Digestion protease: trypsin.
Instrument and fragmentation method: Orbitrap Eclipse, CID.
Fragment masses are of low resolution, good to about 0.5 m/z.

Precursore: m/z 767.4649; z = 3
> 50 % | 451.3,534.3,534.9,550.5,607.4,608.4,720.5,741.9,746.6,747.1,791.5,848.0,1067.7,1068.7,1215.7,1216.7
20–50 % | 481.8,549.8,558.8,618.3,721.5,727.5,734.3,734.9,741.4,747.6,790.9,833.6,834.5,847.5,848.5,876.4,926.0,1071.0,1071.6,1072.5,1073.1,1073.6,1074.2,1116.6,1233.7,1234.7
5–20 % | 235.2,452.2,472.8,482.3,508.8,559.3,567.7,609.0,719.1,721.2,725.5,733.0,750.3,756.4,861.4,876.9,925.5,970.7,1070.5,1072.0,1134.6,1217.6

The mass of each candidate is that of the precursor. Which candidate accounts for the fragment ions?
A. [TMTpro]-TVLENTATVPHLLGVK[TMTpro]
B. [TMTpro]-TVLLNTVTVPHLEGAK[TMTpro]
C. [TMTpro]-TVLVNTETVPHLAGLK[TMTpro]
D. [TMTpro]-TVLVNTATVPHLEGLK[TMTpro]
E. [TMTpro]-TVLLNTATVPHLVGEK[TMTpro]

Candidate A, [TMTpro]-TVLENTATVPHLLGVK[TMTpro]. Counting the matched b and y ions gives 18 for A, 4 for B, 3 for C, 6 for D and 5 for E.

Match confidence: 99%
Fragment matches: y3 607.4; y7^2 534.3; y7 1067.7; y4 720.5; b13^2 848.0; y1 451.3; y2 550.5; b15^2 926.0; b9 1233.7; b11^2 734.9; b9 13C 1234.7; y5 833.6; b14^2 876.4; b12^2 790.9; b6^2 481.8; b8-H2O^2 558.8; b3 618.3; b8-H2O 1116.6; y6 970.7; b5 861.4; b8 1134.6; b8^2 567.7; y1 13C 452.2; b11-H2O^2 725.5